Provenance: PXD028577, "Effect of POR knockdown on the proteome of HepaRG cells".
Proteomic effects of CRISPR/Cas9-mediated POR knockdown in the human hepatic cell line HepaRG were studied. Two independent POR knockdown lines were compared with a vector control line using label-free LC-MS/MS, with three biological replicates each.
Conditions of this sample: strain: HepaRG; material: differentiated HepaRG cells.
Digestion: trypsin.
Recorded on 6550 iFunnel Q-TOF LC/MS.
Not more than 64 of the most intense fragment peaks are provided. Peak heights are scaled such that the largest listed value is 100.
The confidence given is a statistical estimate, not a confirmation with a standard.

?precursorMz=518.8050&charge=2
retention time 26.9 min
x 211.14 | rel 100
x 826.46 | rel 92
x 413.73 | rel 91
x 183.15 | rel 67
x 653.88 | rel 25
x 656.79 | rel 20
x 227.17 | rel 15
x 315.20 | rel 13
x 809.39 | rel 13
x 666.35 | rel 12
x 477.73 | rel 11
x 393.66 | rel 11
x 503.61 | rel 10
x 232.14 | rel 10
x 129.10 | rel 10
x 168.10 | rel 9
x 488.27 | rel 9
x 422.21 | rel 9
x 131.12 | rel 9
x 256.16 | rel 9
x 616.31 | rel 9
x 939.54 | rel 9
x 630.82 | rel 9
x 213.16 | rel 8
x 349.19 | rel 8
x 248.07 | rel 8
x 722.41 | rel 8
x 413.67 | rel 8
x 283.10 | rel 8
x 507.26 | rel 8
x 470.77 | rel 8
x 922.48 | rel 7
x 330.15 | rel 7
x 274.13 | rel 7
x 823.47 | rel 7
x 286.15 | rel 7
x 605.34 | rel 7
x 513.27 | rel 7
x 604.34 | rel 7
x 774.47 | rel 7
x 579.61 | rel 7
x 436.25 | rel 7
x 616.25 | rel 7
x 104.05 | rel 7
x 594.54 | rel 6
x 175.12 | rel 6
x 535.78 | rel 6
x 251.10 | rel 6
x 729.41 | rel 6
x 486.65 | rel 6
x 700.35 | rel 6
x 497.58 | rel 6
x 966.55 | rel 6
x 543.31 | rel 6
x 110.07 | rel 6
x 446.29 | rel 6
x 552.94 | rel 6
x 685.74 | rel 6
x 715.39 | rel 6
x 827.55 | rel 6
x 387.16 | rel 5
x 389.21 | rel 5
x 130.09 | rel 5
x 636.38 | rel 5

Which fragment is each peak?
315.20 = y3 | 543.31 = y5 | 729.41 = y7 | 826.46 = y8 | 413.73 = y8^2 | 939.54 = y9 | 211.14 = b2 | 722.41 = b7 | 183.15 = a2

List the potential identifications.
PLPSVLDPAK 98%

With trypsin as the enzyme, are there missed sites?
None were missed.